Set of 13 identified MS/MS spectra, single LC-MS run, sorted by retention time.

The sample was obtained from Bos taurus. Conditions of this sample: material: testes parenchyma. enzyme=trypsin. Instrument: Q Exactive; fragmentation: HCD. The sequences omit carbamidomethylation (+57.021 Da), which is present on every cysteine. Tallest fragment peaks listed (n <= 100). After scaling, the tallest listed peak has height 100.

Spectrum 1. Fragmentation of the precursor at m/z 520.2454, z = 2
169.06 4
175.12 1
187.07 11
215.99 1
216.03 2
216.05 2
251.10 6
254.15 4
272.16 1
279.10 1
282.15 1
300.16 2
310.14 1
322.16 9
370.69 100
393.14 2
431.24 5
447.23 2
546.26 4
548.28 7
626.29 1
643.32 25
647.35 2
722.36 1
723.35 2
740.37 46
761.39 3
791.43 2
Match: DYNVTANSR [90%]
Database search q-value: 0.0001
Order taken from the database: D1-Y2, A6-S8
Annotated peaks:
| m/z | ion |
|---|---|
| 175.12 | y1 |
| 251.10 | a2 |
| 279.10 | b2 |
| 393.14 | b3 |
| 447.23 | y4 |
| 548.28 | y5 |
| 647.35 | y6 |
| 761.39 | y7 |
Looks chimeric with: EGIPPDQQR, 2+, precursor 520.26. Ions: b2 187.07, b3 300.16, y3 431.24, y4 546.26, y5 643.32, y6 740.37

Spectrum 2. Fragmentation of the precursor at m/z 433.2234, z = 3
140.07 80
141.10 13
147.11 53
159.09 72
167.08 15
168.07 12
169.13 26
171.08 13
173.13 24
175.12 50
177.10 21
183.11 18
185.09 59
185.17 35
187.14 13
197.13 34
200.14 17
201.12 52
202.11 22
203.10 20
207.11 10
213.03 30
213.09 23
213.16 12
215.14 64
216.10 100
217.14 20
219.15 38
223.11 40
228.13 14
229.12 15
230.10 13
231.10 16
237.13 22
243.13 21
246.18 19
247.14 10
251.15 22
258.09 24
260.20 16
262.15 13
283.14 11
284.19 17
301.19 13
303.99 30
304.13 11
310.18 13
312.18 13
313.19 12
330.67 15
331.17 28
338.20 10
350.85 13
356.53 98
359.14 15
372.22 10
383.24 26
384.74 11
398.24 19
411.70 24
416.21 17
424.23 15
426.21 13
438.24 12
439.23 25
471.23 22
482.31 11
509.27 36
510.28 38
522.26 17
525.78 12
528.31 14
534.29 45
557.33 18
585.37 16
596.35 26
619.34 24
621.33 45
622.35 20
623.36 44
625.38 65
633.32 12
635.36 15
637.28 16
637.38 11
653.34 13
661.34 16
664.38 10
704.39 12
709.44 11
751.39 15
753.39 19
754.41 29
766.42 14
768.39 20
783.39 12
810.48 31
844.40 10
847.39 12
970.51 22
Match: ETPCTLNVHVK [90%]
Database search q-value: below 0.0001
Protein's organism: Bos taurus
Order taken from the database: E1-T2
Annotated peaks:
| m/z | ion |
|---|---|
| 147.11 | y1 |
| 203.10 | a2 |
| 213.09 | b2-H2O |
| 231.10 | b2 |
| 246.18 | y2 |
| 356.53 | y9³⁺ |
| 383.24 | y3 |
| 482.31 | y4 |
| 525.78 | y9-NH3²⁺ |
| 534.29 | y9²⁺ |
| 596.35 | y5 |
| 709.44 | y6 |
| 810.48 | y7 |
| 970.51 | y8 |

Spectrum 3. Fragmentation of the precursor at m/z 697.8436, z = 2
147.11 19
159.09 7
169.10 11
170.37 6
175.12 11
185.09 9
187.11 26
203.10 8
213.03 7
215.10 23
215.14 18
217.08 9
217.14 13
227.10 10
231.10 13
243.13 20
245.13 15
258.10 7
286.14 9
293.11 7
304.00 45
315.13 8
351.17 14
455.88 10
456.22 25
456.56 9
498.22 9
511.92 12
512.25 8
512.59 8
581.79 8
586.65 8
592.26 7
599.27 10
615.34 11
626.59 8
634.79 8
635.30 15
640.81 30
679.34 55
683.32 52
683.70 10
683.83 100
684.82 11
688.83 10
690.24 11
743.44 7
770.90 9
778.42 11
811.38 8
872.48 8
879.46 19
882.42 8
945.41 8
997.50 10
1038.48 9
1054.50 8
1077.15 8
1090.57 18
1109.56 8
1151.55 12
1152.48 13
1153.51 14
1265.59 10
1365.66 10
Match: DVATETVGTGIM[Oxidation]GK [99%]
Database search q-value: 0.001
Protein's organism: Bos taurus
Order taken from the database: D1-V2, T4-E5, G8-I11, M12-G13
Annotated peaks:
| m/z | ion |
|---|---|
| 147.11 | y1 |
| 187.11 | a2 |
| 215.10 | b2 |
| 286.14 | b3 |
| 351.17 | y3 |
| 498.22 | b5-H2O |
| 581.79 | y12-H2O²⁺ |
| 599.27 | b6-H2O |
| 679.34 | y7 |
| 688.83 | precursor-H2O²⁺ |
| 778.42 | y8 |
| 879.46 | y9 |
| 1109.56 | y11 |

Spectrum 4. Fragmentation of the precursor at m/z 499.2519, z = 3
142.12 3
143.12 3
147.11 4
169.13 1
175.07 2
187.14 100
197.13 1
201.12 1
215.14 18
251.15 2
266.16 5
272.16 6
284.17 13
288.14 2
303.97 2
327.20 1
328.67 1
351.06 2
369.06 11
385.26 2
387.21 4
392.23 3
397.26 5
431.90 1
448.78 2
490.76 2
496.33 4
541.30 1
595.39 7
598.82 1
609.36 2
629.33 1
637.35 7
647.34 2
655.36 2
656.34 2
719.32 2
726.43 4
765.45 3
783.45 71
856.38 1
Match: DSPDIHQDLNTLK [90%]
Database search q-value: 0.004
Protein's organism: Bos taurus
Order taken from the database: D1-S2, I5-L12
Annotated peaks:
| m/z | ion |
|---|---|
| 147.11 | y1 |
| 175.07 | a2 |
| 431.90 | y11³⁺ |
| 541.30 | y9²⁺ |
| 598.82 | y10²⁺ |
| 647.34 | y11²⁺ |

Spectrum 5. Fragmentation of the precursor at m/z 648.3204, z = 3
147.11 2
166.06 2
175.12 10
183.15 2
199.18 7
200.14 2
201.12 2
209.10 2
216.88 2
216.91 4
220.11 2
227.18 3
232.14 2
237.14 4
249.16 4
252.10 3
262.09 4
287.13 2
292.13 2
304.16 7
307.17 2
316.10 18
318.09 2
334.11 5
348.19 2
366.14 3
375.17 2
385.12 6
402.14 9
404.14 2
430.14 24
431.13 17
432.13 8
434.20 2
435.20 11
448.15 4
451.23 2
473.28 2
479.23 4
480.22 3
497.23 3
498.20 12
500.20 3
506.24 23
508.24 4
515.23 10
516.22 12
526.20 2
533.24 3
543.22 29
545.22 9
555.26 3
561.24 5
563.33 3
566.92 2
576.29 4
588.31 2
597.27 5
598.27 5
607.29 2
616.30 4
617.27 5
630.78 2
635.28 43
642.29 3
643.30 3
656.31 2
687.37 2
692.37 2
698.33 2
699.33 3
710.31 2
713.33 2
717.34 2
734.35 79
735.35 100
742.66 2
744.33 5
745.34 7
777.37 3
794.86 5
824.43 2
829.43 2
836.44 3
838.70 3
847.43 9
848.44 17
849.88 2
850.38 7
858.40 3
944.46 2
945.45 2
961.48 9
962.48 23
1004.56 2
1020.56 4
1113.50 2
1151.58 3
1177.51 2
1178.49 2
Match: LLQYNCPTEHVDLQGR [90%]
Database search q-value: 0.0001
Protein's organism: Bos taurus
Order taken from the database: P7-E9, L13-Q14
Annotated peaks:
| m/z | ion |
|---|---|
| 175.12 | y1 |
| 199.18 | a2 |
| 227.18 | b2 |
| 232.14 | y2 |
| 473.28 | y4 |
| 576.29 | y10²⁺ |
| 588.31 | y5 |
| 656.31 | y11²⁺ |
| 687.37 | y6 |
| 713.33 | y12²⁺ |
| 794.86 | y13²⁺ |
| 824.43 | y7 |
| 849.88 | y14-H2O²⁺ |
| 850.38 | y14-NH3²⁺ |
| 1151.58 | y10 |
Looks chimeric with: EGM[Oxidation]NIVEAMER, 2+, precursor 647.79. Ions: y2 304.16, b3 334.11, y3 435.20, b4 448.15, y4 506.24, b5 561.24, y5 635.28, y6 734.35, y7 847.43, y8 961.48

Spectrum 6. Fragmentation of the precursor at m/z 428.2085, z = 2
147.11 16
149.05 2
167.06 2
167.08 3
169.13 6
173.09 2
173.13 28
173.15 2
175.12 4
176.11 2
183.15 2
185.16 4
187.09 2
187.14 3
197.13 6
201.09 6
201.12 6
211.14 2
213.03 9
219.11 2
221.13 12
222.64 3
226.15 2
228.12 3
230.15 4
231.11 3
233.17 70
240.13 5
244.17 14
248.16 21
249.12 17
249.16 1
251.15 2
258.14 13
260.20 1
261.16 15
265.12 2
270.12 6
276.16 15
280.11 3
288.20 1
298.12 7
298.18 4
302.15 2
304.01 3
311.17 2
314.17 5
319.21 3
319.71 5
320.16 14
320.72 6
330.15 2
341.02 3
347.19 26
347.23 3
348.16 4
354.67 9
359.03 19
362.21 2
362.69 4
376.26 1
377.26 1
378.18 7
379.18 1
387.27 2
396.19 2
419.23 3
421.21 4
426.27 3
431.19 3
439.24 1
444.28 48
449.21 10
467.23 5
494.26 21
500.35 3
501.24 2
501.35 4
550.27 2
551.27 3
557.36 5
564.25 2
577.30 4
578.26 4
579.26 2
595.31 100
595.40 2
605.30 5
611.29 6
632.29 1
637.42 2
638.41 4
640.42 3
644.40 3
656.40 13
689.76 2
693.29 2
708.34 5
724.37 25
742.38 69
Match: FPGEFMK [90%]
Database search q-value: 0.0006
Protein's organism: Bos taurus
Order taken from the database: none
Annotated peaks:
| m/z | ion |
|---|---|
| 147.11 | y1 |
| 302.15 | b3 |
| 354.67 | y6²⁺ |
| 431.19 | b4 |
| 550.27 | a5 |
| 578.26 | b5 |
| 611.29 | y5 |
| 708.34 | y6 |

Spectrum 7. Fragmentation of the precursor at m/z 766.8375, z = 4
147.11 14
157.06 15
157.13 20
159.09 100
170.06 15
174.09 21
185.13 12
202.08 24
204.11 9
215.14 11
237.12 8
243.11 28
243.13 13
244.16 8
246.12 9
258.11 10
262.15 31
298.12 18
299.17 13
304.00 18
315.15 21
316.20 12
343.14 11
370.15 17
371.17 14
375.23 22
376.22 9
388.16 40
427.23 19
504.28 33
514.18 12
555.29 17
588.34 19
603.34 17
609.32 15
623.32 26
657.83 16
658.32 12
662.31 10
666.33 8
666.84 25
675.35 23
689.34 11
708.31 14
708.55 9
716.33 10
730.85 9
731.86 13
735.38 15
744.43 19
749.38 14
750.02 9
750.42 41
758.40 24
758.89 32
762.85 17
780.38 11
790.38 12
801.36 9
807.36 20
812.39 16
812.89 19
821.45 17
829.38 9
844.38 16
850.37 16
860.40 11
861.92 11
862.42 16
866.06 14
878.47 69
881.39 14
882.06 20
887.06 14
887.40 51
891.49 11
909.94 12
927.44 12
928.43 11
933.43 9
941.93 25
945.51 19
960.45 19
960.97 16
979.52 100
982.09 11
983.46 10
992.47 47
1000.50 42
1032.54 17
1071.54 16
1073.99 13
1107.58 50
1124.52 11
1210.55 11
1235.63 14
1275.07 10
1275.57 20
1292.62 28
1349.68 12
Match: NSWQEGDTYTCVVM[Oxidation]HEALHNHYTQK [99%]
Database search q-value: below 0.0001
Order taken from the database: N1-S2, G6-D7, H15-L18, N20-Y22, T23-Q24
Annotated peaks:
| m/z | ion |
|---|---|
| 147.11 | y1 |
| 159.09 | immonium W |
| 174.09 | a2 |
| 202.08 | b2 |
| 370.15 | b3-H2O |
| 376.22 | y3 |
| 388.16 | b3 |
| 658.32 | y5-H2O |
| 689.34 | y11²⁺ |
| 716.33 | y17³⁺ |
| 730.85 | y12-CH4SO²⁺ |
| 750.02 | y18³⁺ |
| 762.85 | y12²⁺ |
| 790.38 | y6 |
| 807.36 | y20³⁺ |
| 812.39 | y13²⁺ |
| 812.89 | y13²⁺ 13C |
| 850.37 | y21³⁺ |
| 861.92 | y14²⁺ |
| 862.42 | y14²⁺ 13C |
| 909.94 | y15-CH4SO²⁺ |
| 927.44 | y7 |
| 933.43 | y15-NH3²⁺ |
| 941.93 | y15²⁺ |
| 983.46 | y16-H2O²⁺ |
| 992.47 | y16²⁺ |
| 1073.99 | y17²⁺ |
| 1124.52 | y18²⁺ |
| 1210.55 | y20²⁺ |
| 1275.07 | y21²⁺ |
| 1275.57 | y21²⁺ 13C |
Looks chimeric with: AINQQTGAFVEISR, 2+, precursor 767.40. Ions: b2 185.13, y2 262.15, b3 299.17, y3 375.23, b4 427.23, y4 504.28, b5 555.29, y5 603.34, y6 750.42, y7 821.45, y8 878.47, y9 979.52, y10 1107.58, y11 1235.63, y12 1349.68

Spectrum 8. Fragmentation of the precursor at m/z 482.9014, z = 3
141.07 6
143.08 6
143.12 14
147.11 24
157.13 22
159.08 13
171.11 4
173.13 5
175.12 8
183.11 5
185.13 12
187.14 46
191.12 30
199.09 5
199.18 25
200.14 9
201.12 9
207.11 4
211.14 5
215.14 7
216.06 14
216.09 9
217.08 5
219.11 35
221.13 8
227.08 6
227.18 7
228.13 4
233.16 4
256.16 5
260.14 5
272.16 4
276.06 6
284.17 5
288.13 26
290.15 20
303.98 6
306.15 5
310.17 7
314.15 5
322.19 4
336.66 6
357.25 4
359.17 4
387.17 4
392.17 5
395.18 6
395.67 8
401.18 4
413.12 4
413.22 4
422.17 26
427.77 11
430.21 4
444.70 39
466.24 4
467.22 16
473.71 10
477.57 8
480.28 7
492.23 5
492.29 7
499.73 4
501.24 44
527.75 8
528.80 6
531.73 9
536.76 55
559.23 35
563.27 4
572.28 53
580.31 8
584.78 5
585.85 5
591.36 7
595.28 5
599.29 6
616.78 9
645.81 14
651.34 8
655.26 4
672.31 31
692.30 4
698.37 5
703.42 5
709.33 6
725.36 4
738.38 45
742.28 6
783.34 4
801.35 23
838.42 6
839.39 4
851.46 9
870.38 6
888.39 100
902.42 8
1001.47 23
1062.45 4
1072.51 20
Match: TLGLCGM[Oxidation]VWEHK [90%]
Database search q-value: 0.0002
Protein's organism: Bos taurus
Order taken from the database: T1-L2, G6-M7
Annotated peaks:
| m/z | ion |
|---|---|
| 147.11 | y1 |
| 187.14 | a2 |
| 207.11 | y3²⁺ |
| 215.14 | b2 |
| 272.16 | b3 |
| 284.17 | y2 |
| 413.22 | y3 |
| 499.73 | y8-CH4SO²⁺ |
| 531.73 | y8²⁺ |
| 584.78 | y10-CH4SO²⁺ |
| 599.29 | y4 |
| 616.78 | y10²⁺ |
| 698.37 | y5 |
| 838.42 | y7-CH4SO |
| 902.42 | y7 |
| 1062.45 | y8 |

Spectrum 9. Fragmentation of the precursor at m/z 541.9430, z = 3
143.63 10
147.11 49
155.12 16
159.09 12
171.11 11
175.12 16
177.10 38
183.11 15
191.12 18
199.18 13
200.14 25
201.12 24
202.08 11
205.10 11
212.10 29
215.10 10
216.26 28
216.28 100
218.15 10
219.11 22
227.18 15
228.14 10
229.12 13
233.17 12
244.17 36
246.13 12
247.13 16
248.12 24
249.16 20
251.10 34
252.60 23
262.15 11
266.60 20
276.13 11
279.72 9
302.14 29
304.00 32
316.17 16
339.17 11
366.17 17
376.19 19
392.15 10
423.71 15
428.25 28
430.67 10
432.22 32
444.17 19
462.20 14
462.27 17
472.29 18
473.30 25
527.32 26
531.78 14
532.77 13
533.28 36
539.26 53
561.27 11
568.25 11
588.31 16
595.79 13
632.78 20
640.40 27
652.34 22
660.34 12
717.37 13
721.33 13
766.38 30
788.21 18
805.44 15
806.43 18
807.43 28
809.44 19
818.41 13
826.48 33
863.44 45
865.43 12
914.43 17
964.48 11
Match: GFQEVVTPNIYNSR [99%]
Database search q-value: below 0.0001
Protein's organism: Bos taurus
Order taken from the database: G1-F2, Q3-E4
Annotated peaks:
| m/z | ion |
|---|---|
| 175.12 | y1 |
| 177.10 | a2 |
| 205.10 | b2 |
| 262.15 | y2 |
| 376.19 | y3 |
| 423.71 | y7-NH3²⁺ |
| 432.22 | y7²⁺ |
| 462.20 | b4 |
| 539.26 | y4 |
| 561.27 | b5 |
| 652.34 | y5 |
| 660.34 | b6 |
| 766.38 | y6 |
| 863.44 | y7 |
| 964.48 | y8 |

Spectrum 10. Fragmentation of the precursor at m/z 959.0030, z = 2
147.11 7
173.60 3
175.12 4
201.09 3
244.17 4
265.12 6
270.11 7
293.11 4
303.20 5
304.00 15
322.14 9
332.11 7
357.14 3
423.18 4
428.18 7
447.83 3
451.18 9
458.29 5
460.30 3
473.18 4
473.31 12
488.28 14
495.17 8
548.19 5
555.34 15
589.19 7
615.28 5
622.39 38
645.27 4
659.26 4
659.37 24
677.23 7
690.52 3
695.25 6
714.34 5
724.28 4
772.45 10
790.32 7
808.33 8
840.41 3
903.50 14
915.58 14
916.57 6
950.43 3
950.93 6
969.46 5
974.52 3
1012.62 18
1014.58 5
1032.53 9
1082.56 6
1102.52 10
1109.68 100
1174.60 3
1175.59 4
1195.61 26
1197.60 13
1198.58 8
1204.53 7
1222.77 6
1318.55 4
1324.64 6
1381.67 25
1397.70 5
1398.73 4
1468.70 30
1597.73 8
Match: EAYTDDLPPPPVPPPAIK [90%]
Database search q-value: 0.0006
Protein's organism: Bos taurus
Order taken from the database: E1-A2, Y3-D6, P10-V12, P13-I17
Annotated peaks:
| m/z | ion |
|---|---|
| 147.11 | y1 |
| 201.09 | b2 |
| 332.11 | int TDD |
| 451.18 | int AYTD |
| 458.29 | y9²⁺ |
| 488.28 | int PPPPV |
| 495.17 | int YTDD |
| 555.34 | y11²⁺ |
| 622.39 | y6 |
| 677.23 | b6-H2O |
| 695.25 | b6 |
| 790.32 | b7-H2O |
| 808.33 | b7 |
| 915.58 | y9 |
| 1012.62 | y10 |
| 1109.68 | y11 |
| 1222.77 | y12 |

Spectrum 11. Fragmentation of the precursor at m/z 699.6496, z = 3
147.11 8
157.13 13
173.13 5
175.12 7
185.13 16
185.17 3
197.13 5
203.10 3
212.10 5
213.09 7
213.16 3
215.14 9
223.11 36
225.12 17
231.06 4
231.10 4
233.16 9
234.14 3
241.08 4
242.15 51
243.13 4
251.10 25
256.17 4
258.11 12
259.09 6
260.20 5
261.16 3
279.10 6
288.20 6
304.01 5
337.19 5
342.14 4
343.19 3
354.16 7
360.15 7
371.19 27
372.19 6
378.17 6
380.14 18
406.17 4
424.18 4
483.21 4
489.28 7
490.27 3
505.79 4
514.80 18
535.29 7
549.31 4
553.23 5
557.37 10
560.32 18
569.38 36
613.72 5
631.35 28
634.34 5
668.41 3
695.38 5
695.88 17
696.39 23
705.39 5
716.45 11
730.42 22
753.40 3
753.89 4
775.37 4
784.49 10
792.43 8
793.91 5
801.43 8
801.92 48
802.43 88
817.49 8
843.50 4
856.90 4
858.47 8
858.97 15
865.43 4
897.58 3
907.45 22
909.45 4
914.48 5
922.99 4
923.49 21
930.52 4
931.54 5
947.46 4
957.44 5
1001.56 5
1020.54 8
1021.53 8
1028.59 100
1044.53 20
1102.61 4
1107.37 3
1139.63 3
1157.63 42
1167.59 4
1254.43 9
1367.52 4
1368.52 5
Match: DDDTNFHM[Oxidation]DFIVAASNLR [90%]
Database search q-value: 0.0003
Protein's organism: Bos taurus
Order taken from the database: D3-D9, S15-N16
Annotated peaks:
| m/z | ion |
|---|---|
| 175.12 | y1 |
| 231.06 | b2 |
| 288.20 | y2 |
| 489.28 | y4 |
| 560.32 | y5 |
| 631.35 | y6 |
| 730.42 | y7 |
| 843.50 | y8 |
| 1107.37 | b9 |
| 1254.43 | b10 |
| 1367.52 | b11 |
| 1368.52 | b11 13C |

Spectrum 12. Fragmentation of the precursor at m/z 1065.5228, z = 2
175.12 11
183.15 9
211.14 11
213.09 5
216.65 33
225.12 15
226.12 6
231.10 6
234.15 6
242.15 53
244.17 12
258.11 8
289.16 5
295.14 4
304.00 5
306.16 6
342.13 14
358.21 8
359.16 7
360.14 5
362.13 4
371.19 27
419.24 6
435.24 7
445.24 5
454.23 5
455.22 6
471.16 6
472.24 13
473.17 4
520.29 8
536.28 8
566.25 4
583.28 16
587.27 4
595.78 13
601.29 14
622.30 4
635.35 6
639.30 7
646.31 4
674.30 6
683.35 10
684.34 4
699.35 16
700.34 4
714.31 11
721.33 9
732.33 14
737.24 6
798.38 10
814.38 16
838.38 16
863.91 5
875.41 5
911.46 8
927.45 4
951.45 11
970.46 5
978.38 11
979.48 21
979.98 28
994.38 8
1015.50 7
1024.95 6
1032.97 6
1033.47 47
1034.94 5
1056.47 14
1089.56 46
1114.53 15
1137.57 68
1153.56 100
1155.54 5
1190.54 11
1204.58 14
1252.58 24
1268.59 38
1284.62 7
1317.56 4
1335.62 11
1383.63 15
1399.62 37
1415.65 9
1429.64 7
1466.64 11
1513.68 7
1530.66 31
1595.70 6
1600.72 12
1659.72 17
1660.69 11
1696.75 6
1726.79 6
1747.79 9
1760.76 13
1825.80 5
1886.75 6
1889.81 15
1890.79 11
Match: TAPLFSNDGLYLSESETASK [90%]
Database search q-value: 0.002
Protein's organism: Bos taurus
Order taken from the database: T1-A2, P3-L4, G9-L10, S13-E14, S15-A18, S19-K20
Annotated peaks:
| m/z | ion |
|---|---|
| 234.15 | y2 |
| 242.15 | a3 |
| 622.30 | y6 |
| 700.34 | y13²⁺ |
| 838.38 | y8 |
| 951.45 | y9 |
| 970.46 | y18-H2O²⁺ |
| 979.48 | y18²⁺ |
| 979.98 | y18²⁺ 13C |
| 1114.53 | y10 |
| 1284.62 | y12 |
| 1513.68 | y14 |
| 1600.72 | y15 |
| 1747.79 | y16 |

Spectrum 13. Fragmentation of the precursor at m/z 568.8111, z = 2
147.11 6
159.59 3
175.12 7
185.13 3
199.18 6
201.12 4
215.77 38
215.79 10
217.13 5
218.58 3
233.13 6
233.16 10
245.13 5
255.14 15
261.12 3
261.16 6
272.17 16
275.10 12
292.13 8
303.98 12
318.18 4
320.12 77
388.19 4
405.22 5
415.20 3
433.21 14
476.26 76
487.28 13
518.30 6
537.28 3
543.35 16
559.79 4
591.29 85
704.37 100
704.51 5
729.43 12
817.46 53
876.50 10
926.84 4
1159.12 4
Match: YPFWPSVIK [90%]
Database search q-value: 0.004
Protein's organism: Bos taurus
Order taken from the database: P5-I8
Annotated peaks:
| m/z | ion |
|---|---|
| 147.11 | y1 |
| 233.13 | a2 |
| 261.12 | b2 |
| 487.28 | y8²⁺ |
| 543.35 | y5 |
| 729.43 | y6 |
| 876.50 | y7 |